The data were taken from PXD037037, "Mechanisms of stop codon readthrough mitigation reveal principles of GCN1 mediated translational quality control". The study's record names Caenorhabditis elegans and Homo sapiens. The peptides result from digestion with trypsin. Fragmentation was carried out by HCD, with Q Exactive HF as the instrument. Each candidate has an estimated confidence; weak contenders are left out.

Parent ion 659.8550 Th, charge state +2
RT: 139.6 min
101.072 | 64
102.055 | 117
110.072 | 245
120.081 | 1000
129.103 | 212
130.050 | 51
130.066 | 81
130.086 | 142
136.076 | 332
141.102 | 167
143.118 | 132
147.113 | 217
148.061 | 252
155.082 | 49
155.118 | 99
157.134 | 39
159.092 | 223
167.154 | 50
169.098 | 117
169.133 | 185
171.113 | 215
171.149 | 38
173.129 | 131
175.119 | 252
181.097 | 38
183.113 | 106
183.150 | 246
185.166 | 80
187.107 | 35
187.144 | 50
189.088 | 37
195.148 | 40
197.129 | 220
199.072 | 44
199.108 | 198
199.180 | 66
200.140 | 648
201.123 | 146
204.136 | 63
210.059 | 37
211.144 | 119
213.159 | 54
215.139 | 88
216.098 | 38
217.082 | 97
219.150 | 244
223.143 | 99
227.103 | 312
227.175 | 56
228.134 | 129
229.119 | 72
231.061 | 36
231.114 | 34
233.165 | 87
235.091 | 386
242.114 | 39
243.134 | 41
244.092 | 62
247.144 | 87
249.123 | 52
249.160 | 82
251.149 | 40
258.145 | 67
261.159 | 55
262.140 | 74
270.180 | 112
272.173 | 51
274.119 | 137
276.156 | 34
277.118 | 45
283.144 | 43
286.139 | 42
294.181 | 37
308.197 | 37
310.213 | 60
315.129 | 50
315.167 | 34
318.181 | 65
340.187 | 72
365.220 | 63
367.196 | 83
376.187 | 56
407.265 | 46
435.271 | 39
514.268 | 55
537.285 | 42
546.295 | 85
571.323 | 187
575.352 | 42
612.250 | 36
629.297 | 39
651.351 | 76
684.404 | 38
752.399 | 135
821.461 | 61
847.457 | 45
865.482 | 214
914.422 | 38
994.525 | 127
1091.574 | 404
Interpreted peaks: 102.055 = E immonium, 120.081 = F immonium, 175.119 = y1, 200.140 = a2, 228.134 = b2, 340.187 = IPE internal, 435.271 = y3, 537.285 = y9-H2O(2+), 546.295 = y9(2+), 651.351 = y5, 752.399 = y6, 847.457 = y7-H2O, 865.482 = y7, 994.525 = y8, 1091.574 = y9
Best hit: NIPELTSEFLR, probability 99%
PTMs: none
Chemical formula: C59H95N15O19
Explained intensity: 29%
Bonds covered: 7 of 10
Precursor neutral mass: 1317.695 Da
Stretches of unproven order: N1-I2, S7-E8, F9-L10